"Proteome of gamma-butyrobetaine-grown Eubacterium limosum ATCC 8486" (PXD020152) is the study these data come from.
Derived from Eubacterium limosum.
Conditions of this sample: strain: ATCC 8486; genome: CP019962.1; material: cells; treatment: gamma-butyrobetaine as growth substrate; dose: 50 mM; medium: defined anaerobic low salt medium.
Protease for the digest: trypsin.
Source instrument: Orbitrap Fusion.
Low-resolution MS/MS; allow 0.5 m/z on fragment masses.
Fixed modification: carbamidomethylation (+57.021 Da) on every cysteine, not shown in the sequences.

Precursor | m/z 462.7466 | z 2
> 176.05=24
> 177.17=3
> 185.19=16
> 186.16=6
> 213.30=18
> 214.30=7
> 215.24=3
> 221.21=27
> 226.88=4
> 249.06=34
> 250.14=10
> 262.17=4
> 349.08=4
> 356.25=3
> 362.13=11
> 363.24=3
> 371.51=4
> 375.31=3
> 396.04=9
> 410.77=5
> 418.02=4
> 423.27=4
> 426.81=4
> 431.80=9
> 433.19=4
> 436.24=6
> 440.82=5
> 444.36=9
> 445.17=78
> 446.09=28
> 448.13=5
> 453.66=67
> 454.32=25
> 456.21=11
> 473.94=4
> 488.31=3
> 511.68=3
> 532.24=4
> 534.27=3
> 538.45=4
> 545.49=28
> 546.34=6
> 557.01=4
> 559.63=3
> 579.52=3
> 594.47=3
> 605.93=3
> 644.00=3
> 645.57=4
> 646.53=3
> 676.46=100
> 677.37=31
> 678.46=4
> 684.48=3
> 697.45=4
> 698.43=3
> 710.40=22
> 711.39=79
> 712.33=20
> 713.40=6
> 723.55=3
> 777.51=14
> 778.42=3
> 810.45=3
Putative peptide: FTMGLIDK, 0.99
Modified residues: none
Chemical formula: C42H69N9O12S
Precursor error: +0.0 ppm
Matched intensity: 41%
Bond coverage: 6 of 7
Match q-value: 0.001
Order not fixed by the main ion series: D7-K8
Peak labels:
> 176.05=24 ?
> 177.17=3 ?
> 185.19=16 ?
> 186.16=6 ?
> 213.30=18 ?
> 214.30=7 ?
> 215.24=3 ?
> 221.21=27 a2
> 226.88=4 ?
> 249.06=34 b2
> 250.14=10 ?
> 262.17=4 y2
> 349.08=4 ?
> 356.25=3 ?
> 362.13=11 b3-H2O
> 363.24=3 b3-H2O iso1
> 371.51=4 ?
> 375.31=3 y3
> 396.04=9 ?
> 410.77=5 ?
> 418.02=4 ?
> 423.27=4 ?
> 426.81=4 ?
> 431.80=9 ?
> 433.19=4 ?
> 436.24=6 ?
> 440.82=5 ?
> 444.36=9 ?
> 445.17=78 ?
> 446.09=28 ?
> 448.13=5 ?
> 453.66=67 prec-H2O^2+
> 454.32=25 ?
> 456.21=11 ?
> 473.94=4 ?
> 488.31=3 y4
> 511.68=3 ?
> 532.24=4 b5-H2O
> 534.27=3 ?
> 538.45=4 ?
> 545.49=28 y5
> 546.34=6 y5 iso1
> 557.01=4 ?
> 559.63=3 ?
> 579.52=3 ?
> 594.47=3 ?
> 605.93=3 ?
> 644.00=3 ?
> 645.57=4 b6-H2O
> 646.53=3 ?
> 676.46=100 y6
> 677.37=31 y6 iso1
> 678.46=4 ?
> 684.48=3 ?
> 697.45=4 ?
> 698.43=3 ?
> 710.40=22 ?
> 711.39=79 ?
> 712.33=20 ?
> 713.40=6 ?
> 723.55=3 ?
> 777.51=14 y7
> 778.42=3 ?
> 810.45=3 ?